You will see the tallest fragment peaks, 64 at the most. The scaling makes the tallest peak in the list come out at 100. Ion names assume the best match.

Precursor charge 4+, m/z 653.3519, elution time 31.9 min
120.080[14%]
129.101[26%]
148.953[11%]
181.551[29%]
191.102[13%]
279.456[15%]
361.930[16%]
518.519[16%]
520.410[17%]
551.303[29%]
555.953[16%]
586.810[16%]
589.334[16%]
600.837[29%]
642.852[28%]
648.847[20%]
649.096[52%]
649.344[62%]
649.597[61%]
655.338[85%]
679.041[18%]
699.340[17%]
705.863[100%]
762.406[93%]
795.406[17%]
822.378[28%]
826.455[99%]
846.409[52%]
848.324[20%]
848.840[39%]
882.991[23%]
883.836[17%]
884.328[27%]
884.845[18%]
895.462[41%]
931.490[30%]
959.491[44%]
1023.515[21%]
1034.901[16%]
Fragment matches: 586.810: y(10) 2+, 655.338: y(11) 2+ +H, 705.863: y(12) 2+ +T, 762.406: y(13) 2+ +L, 826.455: y(14) 2+ +K, 551.303: y(14) 3+, 882.991: y(15) 2+ +L, 699.340: b(6), 846.409: b(7) +F, 959.491: b(8) +L, 600.837: b(10) 2+ +KL, 642.852: b(11)-NH3 2+, 648.847: precursor-H2O 4+, 649.096: precursor-NH3 4+, 120.080: Imm-F, 649.344: precursor-NH3 4+ isotope, 649.597: precursor-NH3 4+ 2nd isotope
Peptide: ARVEENFLKLTHVQRQEAAQSR
Confidence: highly likely, 90%
Competing matches: n/a
Formula: C111H184N38O35; Precursor error: -0.1 ppm; Bonds covered: 7 of 21; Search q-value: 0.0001; Taxon: Homo sapiens; Neutral mass: 2609.378 Da; Residues the ladder does not order: A1-N6, V13-R22

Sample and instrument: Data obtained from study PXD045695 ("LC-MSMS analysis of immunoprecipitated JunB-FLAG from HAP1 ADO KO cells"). Species: Homo sapiens. Sample conditions: strain: HAP1; material: cells; genotype: ADO knockout, transfected with JUNB-FLAG plasmid; health: chronic myelogenous leukemia derived cell line; treatment: non-targeting control siRNA; dose: 25 nM siRNA; medium: IMDM; extract: JUNB-FLAG immunoprecipitation (Flag-Trap), Arg-C digest. The mass spectrometer used was Orbitrap Eclipse, with HCD as the fragmentation method.